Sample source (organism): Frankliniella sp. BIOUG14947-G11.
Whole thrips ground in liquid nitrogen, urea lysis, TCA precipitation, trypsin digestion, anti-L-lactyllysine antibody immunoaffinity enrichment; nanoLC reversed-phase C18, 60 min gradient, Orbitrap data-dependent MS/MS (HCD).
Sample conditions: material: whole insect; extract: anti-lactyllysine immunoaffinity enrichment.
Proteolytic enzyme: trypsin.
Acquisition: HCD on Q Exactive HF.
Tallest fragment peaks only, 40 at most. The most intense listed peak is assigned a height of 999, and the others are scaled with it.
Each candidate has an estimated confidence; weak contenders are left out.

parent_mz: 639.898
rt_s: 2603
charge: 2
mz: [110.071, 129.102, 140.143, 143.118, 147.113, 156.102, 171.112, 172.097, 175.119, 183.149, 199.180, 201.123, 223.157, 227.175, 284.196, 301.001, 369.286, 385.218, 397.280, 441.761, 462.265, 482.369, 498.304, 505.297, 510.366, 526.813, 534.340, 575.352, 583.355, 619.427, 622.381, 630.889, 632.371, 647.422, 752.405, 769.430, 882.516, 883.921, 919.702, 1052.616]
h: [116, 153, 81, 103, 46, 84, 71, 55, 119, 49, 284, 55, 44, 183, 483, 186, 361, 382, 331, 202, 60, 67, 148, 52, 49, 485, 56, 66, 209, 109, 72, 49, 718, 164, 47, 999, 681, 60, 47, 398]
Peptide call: LLGIIHGLTK[Carboxymethyl]R, probability 75% / other, probability 25%
Ions assigned: 175.119 -> y1, 462.265 -> y3, 575.352 -> y4, 632.371 -> y5, 769.430 -> y6, 385.218 -> y6++, 882.516 -> y7, 441.761 -> y7++, 498.304 -> y8++, 1052.616 -> y9, 526.813 -> y9++, 583.355 -> y10++, 227.175 -> b2, 284.196 -> b3, 397.280 -> b4, 510.366 -> b5, 647.422 -> b6, 752.405 -> y6-NH3, 199.180 -> a2, 369.286 -> a4, 482.369 -> a5, 619.427 -> a6, 630.889 -> parent-H2O++, 143.118 -> internal-LG-CO, 171.112 -> internal-LG, 110.071 -> Imm-H